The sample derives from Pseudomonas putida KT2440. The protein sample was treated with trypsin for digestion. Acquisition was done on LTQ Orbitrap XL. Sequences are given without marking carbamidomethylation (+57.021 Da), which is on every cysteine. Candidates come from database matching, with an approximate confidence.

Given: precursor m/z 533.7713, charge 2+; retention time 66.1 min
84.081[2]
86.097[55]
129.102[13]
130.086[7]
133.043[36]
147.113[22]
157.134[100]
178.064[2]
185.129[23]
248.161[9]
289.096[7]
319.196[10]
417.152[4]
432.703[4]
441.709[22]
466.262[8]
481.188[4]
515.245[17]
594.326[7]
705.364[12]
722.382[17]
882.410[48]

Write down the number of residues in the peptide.
9 residues.

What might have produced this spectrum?
- ALCQQFATK (99%)

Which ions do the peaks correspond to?
| m/z | ion |
|---|---|
| 147.113 | y1 |
| 248.161 | y2 |
| 319.196 | y3 |
| 466.262 | y4 |
| 594.326 | y5 |
| 722.382 | y6 |
| 882.410 | y7 |
| 441.709 | y7++ |
| 185.129 | b2 |
| 129.102 | y1-H2O |
| 130.086 | y1-NH3 |
| 705.364 | y6-NH3 |
| 432.703 | y7-H2O++ |
| 157.134 | a2 |
| 289.096 | internal-CQ |
| 417.152 | internal-CQQ |
| 84.081 | imm(K-NH3) |
| 86.097 | imm(L/I) |
| 133.043 | imm(C(cam)) |

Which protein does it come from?
DNA mismatch repair protein MutS (mutS, Q88ME7), residues 209 to 217.

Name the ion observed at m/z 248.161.
Ion: y2. m/z: 248.161. Corresponds to the last 2 residues (TK), charge 1+.

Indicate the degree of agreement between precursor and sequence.
The calculated m/z is 533.7711, so the error is +0.3 ppm.